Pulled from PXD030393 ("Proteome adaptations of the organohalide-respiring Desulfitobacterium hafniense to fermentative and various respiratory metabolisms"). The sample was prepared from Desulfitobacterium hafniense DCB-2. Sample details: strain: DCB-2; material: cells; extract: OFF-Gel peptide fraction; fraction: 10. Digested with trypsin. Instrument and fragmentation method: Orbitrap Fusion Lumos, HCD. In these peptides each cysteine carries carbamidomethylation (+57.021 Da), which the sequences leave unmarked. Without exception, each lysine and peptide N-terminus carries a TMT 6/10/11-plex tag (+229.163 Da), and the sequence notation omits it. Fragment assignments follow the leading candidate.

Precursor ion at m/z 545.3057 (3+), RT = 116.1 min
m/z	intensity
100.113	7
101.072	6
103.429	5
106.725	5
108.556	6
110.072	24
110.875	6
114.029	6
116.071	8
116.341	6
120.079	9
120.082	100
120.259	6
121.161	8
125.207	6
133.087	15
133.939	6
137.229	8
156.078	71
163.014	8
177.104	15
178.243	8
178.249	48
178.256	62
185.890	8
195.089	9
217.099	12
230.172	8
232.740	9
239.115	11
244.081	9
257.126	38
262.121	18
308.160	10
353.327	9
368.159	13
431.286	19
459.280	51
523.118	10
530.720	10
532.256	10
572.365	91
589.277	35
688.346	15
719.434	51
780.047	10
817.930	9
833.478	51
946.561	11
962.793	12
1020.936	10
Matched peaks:
Imm-Q: 101.072
Imm-H: 110.072
Imm-F: 120.082
y1+: 156.078
tag ion: 230.172
y2-H2O+: 239.115
y2+: 257.126
internal-FN: 262.121
y3-NH3+: 368.159
a3+: 431.286
b3+: 459.280
y4+: 532.256
b4+: 572.365
y5+: 589.277
y6+: 688.346
b5+: 719.434
b6+: 833.478
b7+: 946.561
Likeliest peptide: AGTLFNLVGFQTH (prob. 0.99)
Elemental formula: C73[13C]4H117N18[15N]O20
Monoisotopic mass: 1632.8827 Da
Intensity explained: 62%
Cleavages seen: 9 of 12
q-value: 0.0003
Taxon: Desulfitobacterium hafniense
Observed mass: 1632.895 Da
Order taken from the database: A1-T3, F10-Q11